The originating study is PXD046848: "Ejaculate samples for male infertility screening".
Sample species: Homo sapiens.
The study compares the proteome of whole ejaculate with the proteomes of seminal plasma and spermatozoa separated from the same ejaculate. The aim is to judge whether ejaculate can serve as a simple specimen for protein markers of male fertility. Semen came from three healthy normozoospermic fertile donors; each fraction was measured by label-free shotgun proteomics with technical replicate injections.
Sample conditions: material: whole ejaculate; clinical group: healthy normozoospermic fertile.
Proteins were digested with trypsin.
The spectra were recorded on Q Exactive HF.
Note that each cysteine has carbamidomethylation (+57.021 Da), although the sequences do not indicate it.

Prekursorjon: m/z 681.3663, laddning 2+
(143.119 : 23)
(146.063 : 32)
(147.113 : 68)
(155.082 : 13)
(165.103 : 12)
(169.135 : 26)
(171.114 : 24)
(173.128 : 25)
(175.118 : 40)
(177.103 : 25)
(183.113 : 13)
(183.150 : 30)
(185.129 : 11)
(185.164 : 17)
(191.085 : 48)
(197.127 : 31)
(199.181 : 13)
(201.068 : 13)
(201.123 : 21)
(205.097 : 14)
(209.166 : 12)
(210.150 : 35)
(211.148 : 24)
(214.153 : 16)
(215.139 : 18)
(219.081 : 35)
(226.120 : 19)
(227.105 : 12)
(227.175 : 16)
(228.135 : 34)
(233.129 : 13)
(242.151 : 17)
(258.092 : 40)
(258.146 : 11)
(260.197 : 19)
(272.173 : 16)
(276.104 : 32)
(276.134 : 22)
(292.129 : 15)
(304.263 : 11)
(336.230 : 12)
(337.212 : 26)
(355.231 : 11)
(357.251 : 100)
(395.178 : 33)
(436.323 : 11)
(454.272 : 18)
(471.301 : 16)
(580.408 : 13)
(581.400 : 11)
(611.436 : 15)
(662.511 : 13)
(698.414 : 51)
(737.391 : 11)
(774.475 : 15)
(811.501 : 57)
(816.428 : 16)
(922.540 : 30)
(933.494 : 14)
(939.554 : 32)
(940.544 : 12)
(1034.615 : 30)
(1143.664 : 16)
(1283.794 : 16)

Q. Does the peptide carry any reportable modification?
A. None.

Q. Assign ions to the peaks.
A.
147.113 y1
260.197 y2
357.251 y3
471.301 y4
698.414 y6
811.501 y7
939.554 y8
1143.664 y10
219.081 b2
276.104 b3
454.272 y4-NH3
922.540 y8-NH3
201.068 b2-H2O
258.092 b3-H2O
191.085 a2
292.129 int(SGF)

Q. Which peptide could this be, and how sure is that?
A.
- MSGFQINLNPLK [99%]

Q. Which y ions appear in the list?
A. y1, y2, y3, y4, y6, y7, y8 and y10.